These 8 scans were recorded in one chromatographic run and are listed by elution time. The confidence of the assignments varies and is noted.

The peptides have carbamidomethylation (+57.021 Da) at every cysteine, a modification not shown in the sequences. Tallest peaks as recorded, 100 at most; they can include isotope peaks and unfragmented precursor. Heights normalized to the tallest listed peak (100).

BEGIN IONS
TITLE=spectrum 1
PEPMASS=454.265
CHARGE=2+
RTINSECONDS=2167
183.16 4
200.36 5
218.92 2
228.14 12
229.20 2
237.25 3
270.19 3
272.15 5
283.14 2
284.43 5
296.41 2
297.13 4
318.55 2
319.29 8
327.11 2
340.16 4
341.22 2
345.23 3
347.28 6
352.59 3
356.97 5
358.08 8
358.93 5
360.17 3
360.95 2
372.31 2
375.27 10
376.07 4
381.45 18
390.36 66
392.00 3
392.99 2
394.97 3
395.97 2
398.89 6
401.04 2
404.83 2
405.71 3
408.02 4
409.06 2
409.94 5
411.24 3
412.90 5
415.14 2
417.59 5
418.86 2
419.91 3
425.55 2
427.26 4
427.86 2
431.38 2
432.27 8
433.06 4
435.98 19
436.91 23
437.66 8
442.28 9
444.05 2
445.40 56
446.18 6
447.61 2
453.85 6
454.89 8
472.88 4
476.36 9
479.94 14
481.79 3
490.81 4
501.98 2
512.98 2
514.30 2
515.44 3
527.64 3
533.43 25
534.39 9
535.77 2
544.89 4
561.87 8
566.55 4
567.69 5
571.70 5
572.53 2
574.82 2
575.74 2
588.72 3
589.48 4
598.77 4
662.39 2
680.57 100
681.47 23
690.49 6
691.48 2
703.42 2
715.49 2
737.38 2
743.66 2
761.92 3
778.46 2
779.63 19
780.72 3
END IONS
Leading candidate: GAVFTITAK (prob. 98%)
Elemental formula: C42H70N10O12; Share of listed intensity explained: 53%
Labelled peaks: 228.14 [b3], 319.29 [y3], 375.27 [b4], 381.45 [y7-H2O^2], 390.36 [y7^2], 445.40 [parent-H2O^2], 476.36 [b5], 515.44 [y5-H2O], 533.43 [y5], 534.39 [y5 M+1], 589.48 [b6], 680.57 [y6], 681.47 [y6 M+1], 690.49 [b7], 691.48 [b7 M+1], 779.63 [y7], 780.72 [y7 M+1]

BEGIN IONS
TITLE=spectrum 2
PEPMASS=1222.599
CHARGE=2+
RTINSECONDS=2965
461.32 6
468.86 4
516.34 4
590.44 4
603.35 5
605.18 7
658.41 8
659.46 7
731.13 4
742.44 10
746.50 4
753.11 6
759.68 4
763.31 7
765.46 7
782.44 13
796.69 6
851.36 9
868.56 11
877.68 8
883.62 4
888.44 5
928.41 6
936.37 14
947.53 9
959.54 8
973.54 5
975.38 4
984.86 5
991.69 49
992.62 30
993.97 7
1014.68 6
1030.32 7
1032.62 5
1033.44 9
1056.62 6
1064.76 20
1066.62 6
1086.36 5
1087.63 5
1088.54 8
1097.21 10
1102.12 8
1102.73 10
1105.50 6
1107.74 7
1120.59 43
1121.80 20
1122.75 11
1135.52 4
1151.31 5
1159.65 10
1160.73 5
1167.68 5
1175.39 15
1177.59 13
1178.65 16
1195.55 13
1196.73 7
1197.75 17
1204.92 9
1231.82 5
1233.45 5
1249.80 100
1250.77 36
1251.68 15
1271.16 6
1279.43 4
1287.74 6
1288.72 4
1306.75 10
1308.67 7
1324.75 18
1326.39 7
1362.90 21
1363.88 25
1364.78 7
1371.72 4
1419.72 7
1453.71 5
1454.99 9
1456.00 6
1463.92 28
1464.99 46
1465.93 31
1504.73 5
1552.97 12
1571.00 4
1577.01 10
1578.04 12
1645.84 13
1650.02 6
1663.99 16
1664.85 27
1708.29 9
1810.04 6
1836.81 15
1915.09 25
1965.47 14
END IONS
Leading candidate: LECQSYSLTIEEPVSVEYVAK (prob. 90%)
Elemental formula: C108H170N24O38S; Share of listed intensity explained: 42%
Labelled peaks: 590.44 [a5], 851.36 [b7-NH3], 868.56 [b7], 877.68 [y8-NH3], 991.69 [y9], 992.62 [y9 M+1], 1102.73 [y10-H2O], 1120.59 [y10], 1167.68 [a10], 1177.59 [b10-H2O], 1178.65 [b10-NH3], 1195.55 [b10], 1196.73 [b10 M+1], 1231.82 [y11-H2O], 1249.80 [y11], 1250.77 [y11 M+1], 1306.75 [b11-H2O], 1324.75 [b11], 1362.90 [y12], 1453.71 [b12], 1463.92 [y13], 1577.01 [y14], 1578.04 [y14 M+1], 1650.02 [b14], 1663.99 [y15], 1810.04 [y16-NH3]

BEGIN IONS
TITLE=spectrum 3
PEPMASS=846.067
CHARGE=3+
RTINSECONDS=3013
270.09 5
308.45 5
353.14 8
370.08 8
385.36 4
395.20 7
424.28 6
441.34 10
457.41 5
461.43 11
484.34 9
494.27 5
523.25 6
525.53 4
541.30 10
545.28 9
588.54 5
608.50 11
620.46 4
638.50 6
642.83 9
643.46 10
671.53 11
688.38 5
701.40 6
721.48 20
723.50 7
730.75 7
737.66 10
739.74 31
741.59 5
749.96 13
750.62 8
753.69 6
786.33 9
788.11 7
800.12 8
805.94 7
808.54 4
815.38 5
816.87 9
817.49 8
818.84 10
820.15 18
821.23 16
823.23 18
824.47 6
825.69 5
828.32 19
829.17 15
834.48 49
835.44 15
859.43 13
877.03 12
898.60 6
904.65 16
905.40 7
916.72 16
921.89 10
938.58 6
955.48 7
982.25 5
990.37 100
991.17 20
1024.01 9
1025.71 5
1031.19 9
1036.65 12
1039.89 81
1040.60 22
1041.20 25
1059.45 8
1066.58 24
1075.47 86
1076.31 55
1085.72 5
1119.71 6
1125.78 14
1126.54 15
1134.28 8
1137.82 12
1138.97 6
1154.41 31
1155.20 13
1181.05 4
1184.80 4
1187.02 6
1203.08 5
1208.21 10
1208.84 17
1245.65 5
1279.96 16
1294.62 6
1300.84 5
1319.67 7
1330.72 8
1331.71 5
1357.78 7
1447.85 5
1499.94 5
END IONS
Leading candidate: NDGTAVFDFAGTGHEIYGNLNAPR (prob. 99%)
Elemental formula: C111H162N32O37; Share of listed intensity explained: 35%
Labelled peaks: 270.09 [b3-NH3], 370.08 [b4-H2O], 457.41 [y4], 484.34 [b9^2], 541.30 [b6-NH3], 688.38 [b7-NH3], 721.48 [y13^2], 749.96 [y14^2], 816.87 [b16^2], 898.60 [b17^2], 904.65 [y8], 916.72 [y17^2], 990.37 [y18^2], 1039.89 [y19^2], 1040.60 [b20^2], 1075.47 [y20^2], 1125.78 [y21^2], 1154.41 [y22^2]

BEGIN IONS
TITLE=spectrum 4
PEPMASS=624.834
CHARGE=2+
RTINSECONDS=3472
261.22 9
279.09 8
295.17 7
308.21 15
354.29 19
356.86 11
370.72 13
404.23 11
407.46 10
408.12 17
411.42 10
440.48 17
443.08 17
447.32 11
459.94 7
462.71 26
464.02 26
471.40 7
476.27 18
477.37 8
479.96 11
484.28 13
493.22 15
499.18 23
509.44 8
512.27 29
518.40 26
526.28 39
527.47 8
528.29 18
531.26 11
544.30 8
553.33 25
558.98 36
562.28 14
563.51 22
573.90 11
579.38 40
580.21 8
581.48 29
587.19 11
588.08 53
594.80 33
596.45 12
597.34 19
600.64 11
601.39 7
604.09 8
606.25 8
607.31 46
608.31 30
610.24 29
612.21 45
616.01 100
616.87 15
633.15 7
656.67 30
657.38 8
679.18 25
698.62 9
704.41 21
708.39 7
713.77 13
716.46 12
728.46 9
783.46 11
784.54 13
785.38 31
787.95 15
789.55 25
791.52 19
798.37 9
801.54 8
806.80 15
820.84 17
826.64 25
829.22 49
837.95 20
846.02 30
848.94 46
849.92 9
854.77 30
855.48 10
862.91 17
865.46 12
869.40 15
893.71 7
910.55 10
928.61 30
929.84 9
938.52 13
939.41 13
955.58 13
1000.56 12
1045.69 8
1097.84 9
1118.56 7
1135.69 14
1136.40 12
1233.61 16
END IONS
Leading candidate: unassigned

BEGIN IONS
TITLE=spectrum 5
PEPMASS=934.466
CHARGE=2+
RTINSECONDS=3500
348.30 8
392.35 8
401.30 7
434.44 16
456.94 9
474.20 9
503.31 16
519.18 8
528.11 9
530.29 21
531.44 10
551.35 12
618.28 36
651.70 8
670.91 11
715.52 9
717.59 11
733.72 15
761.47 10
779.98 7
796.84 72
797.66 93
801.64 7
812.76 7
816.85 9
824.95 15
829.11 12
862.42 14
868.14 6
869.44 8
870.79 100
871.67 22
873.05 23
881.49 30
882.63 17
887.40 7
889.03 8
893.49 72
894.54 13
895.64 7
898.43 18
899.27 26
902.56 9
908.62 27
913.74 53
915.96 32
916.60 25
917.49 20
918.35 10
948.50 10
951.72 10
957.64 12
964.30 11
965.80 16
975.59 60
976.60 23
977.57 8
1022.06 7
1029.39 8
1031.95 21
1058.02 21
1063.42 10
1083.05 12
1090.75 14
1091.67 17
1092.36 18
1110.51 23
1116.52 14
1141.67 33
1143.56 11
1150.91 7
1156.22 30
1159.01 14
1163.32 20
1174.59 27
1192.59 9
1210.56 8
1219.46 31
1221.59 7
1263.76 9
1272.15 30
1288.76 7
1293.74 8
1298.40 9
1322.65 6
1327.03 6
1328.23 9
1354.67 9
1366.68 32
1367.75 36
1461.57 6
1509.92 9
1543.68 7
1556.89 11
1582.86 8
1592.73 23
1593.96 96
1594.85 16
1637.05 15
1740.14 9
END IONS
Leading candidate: KFPEFEDCTLAELIR (prob. 95%)
Elemental formula: C84H130N20O26S; Share of listed intensity explained: 25%
Labelled peaks: 401.30 [y3], 474.20 [a4], 530.29 [y4], 531.44 [y4 M+1], 796.84 [y13^2], 870.79 [y14^2], 893.49 [b7], 894.54 [b7 M+1], 975.59 [y8], 976.60 [y8 M+1], 1219.46 [y10], 1366.68 [y11], 1592.73 [y13]

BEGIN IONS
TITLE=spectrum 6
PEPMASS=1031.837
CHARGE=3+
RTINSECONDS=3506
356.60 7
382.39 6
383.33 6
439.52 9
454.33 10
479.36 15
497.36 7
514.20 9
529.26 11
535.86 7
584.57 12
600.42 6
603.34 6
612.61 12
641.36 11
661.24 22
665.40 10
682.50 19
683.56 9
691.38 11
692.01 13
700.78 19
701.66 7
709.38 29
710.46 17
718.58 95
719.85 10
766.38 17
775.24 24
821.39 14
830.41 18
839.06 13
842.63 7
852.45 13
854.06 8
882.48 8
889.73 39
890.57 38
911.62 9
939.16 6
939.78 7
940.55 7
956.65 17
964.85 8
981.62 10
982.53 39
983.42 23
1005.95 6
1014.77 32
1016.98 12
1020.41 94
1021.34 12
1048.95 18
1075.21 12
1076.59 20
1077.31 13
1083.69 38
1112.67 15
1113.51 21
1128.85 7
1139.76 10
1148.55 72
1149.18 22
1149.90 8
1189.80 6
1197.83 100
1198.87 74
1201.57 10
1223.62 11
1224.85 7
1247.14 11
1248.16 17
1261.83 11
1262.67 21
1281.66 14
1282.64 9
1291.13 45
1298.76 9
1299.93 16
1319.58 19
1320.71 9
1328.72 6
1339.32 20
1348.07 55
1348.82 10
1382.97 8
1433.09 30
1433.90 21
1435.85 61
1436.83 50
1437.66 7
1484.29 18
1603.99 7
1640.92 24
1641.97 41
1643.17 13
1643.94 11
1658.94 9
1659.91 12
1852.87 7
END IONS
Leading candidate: QTGINSVVEAMSVTQIPDFHSGIQDTYR (prob. 99%)
Elemental formula: C133H209N37O46S; Share of listed intensity explained: 37%
Labelled peaks: 382.39 [b4-H2O], 497.36 [b5-NH3], 514.20 [b5], 682.50 [y5 or b7-H2O], 709.38 [b14^2], 718.58 [y12^2], 839.06 [y14^2], 852.45 [y7], 889.73 [y15^2], 939.16 [y16^2], 982.53 [y17^2], 1076.59 [y9], 1083.69 [y19^2], 1112.67 [b21-H2O^2 or b11-H2O], 1113.51 [b11-NH3], 1149.90 [b22^2], 1197.83 [y21^2], 1223.62 [y10], 1247.14 [y22^2], 1261.83 [b24-H2O^2], 1348.07 [y24^2], 1433.09 [y26^2], 1435.85 [y12], 1436.83 [y12 M+1], 1658.94 [b16], 1852.87 [b18-H2O]

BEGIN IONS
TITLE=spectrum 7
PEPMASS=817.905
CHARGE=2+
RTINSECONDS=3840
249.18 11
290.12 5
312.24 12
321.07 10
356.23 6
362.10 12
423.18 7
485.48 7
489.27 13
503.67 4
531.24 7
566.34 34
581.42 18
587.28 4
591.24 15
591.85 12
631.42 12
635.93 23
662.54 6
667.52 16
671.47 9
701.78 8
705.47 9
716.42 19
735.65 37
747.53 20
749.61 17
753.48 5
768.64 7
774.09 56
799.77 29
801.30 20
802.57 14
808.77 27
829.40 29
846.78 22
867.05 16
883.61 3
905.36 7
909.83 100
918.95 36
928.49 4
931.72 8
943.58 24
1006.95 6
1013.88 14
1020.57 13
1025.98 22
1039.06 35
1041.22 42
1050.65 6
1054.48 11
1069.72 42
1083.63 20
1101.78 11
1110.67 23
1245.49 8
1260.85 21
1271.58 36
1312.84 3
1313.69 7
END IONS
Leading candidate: no confident match

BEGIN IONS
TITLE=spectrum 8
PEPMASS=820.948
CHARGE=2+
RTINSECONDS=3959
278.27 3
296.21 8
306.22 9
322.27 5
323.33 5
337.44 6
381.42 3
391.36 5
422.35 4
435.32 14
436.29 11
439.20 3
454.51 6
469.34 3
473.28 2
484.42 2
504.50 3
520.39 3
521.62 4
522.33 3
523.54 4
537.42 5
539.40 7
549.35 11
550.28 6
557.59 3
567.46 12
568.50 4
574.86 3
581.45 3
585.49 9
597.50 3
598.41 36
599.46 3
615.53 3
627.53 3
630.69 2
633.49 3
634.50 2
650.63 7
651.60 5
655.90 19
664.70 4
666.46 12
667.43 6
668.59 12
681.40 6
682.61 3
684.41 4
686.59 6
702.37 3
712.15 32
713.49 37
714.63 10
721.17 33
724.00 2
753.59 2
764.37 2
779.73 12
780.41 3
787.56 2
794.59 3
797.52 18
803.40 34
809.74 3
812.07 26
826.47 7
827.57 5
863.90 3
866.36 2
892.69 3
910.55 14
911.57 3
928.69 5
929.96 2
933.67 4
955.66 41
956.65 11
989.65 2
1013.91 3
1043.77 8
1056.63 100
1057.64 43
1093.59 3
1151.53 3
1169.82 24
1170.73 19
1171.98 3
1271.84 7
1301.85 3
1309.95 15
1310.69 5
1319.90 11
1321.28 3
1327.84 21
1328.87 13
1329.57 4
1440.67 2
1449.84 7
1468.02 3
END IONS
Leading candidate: no reliable match

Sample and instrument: The sample originates from Acanthamoeba castellanii. Recorded for this sample: strain: ATCC 30010; material: extracellular vesicles from culture supernatant; medium: PYG medium (proteose peptone yeast extract glucose); extract: exosome-like vesicle protein, trypsin digest, desalted. The peptides result from digestion with trypsin. Which instrument and fragmentation? LTQ Orbitrap and CID. Fragments were measured at unit resolution, so match them within 0.5 m/z.